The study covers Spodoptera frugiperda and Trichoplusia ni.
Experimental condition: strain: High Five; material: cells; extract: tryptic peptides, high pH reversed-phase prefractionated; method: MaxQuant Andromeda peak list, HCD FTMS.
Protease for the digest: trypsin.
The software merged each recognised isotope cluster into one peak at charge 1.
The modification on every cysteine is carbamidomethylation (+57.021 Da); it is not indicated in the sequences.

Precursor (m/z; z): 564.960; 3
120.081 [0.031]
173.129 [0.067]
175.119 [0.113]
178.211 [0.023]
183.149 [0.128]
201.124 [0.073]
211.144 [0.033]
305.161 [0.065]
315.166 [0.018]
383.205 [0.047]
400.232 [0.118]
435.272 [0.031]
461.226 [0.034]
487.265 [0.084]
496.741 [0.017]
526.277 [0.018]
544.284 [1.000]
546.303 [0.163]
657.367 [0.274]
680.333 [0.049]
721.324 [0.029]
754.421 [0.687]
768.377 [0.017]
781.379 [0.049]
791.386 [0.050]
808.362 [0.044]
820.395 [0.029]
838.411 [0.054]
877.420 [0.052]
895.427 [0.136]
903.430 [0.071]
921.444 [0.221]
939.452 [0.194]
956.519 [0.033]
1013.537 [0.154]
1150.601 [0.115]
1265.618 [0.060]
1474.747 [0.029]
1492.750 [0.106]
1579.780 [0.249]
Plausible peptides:
1. LSNIDHGTTPIGSPQR (0.99)
Mods: none
Elemental formula: C71H117N23O25
Calculated mass: 1691.8591 Da
Explained intensity: 84%
Bond coverage: 14 of 15
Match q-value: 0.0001
Protein match: 39S ribosomal protein L2, mitochondrial (LOC113503611, A0A7E5WM90)
Neutral mass: 1691.858 Da
Order taken from the database: P14-Q15
Annotated peaks:
175.119,y1
400.232,y3
487.265,y4
544.284,y5
657.367,y6
754.421,y7
956.519,y9
1013.537,y10
1150.601,y11
1265.618,y12
1492.750,y14
1579.780,y15
201.124,b2
315.166,b3
680.333,b6
838.411,b8
939.452,b9
383.205,y3-NH3
526.277,y5-H2O
1474.747,y14-H2O
820.395,b8-H2O
921.444,b9-H2O
461.226,b9-H2O++
173.129,a2
183.149,internal PI-CO
211.144,internal PI